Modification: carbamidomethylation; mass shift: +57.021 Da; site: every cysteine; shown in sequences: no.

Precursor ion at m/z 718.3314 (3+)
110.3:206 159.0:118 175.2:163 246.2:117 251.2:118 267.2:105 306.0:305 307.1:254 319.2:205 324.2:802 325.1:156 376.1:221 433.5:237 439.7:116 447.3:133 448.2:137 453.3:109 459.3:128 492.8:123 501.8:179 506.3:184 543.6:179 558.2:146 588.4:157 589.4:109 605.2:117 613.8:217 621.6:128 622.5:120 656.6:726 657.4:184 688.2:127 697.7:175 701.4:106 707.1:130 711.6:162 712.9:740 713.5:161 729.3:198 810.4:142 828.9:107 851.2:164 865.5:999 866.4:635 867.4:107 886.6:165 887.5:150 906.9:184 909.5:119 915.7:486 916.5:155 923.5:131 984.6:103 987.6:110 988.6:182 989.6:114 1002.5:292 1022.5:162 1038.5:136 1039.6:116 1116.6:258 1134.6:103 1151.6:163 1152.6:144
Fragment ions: y1 +R at 175.2 | y2 +M at 306.0 | y4 +AE at 506.3 | y7 +PFD at 865.5 | y7^2+ at 433.5 | y8 +H at 1002.5 | y8^2+ at 501.8 | y15^2+ at 915.7 | y16^3+ +H at 656.6 | b2 +WH at 324.2 | b7 at 909.5 | b8 +E at 1038.5 | b9 +I at 1151.6 | b3 or y11^3+ at 453.3 | y14^2+ or b14-H2O^2+ at 851.2 | immonium W at 159.0 | y7 13C at 866.4 | b9 13C at 1152.6
Suggested sequence: WHEEDVLEIHPFDAEMR, probability 99%
Modified residues: none | Calculated monoisotopic mass: 2151.9684 Da | Mass error: +1.8 ppm | Cleavages seen: 9 of 16 | Observed mass: 2151.972 Da | Stretches of unproven order: E3-L7, P11-D13, A14-E15

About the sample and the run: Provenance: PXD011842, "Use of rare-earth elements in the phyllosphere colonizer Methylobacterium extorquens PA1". Source species: Methylorubrum extorquens PA1. Experimental condition: strain: PA1; material: bacterial cells. The protease here was trypsin. MS/MS on Orbitrap Fusion, fragmentation by HCD. Low-resolution MS/MS; allow 0.5 m/z on fragment masses.